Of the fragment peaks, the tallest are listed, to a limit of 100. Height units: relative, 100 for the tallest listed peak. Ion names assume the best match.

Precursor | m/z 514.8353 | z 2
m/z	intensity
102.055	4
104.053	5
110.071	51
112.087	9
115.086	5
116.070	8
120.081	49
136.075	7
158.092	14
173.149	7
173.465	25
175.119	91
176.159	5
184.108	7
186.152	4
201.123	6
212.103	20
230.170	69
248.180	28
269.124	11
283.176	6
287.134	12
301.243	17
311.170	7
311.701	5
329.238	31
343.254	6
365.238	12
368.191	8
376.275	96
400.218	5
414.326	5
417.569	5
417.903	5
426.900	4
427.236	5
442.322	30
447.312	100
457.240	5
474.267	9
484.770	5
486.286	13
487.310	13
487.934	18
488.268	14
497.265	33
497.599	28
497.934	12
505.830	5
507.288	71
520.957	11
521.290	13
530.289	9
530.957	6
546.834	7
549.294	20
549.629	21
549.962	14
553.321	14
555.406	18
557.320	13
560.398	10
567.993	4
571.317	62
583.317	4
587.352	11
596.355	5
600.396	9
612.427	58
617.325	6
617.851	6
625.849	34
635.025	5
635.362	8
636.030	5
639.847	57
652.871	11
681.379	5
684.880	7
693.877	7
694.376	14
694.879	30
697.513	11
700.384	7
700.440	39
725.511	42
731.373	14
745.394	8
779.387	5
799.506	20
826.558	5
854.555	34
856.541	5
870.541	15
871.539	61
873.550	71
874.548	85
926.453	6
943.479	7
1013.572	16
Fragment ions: y1 175.119, y4 474.267, y5 587.352, y6 700.440, b1 329.238, b2 442.322, b3 555.406, b4 612.427, b5 725.511, b6 854.555, y1-NH3 158.092, y2-NH3 287.134, y3-NH3 400.218, y4-NH3 457.240, a1 301.243, a2 414.326, a5 697.513, a6 826.558, precursor-H2O++ 505.830, immonium E 102.055, immonium R-NH3 112.087, intact tag 230.170
Call: [TMT6plex]-VIIGLER - 85% or [TMT6plex]-VLLGLER - 10%
The sequence fits with Ile and with Leu.
Theoretical neutral mass: 1027.6593 Da | Error: -3.1 ppm | Bonds covered: 6 of 6 | Precursor neutral mass: 1027.656 Da
Looks chimeric with: [TMT6plex]-QQMNIFGAIHR, charge 3, m/z 515.28; its peaks: b2 486.286, y5 553.321, b3 617.325, y6 700.384, b4 731.373

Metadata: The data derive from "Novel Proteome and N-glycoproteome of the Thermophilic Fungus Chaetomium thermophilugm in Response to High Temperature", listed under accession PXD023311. Source organism: Thermochaetoides thermophila. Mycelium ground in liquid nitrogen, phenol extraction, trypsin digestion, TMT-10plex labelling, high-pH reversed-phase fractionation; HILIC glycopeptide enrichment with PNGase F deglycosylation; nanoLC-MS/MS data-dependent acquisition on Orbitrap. Sample details: strain: CGMCC 3.17990; material: mycelium; medium: CCM medium; time: 3 days growth; temperature: 30, 50 and 55 °C mixed in one TMT set; fraction: 15. Protease used: trypsin. Recorded with HCD fragmentation (instrument: Q Exactive Plus).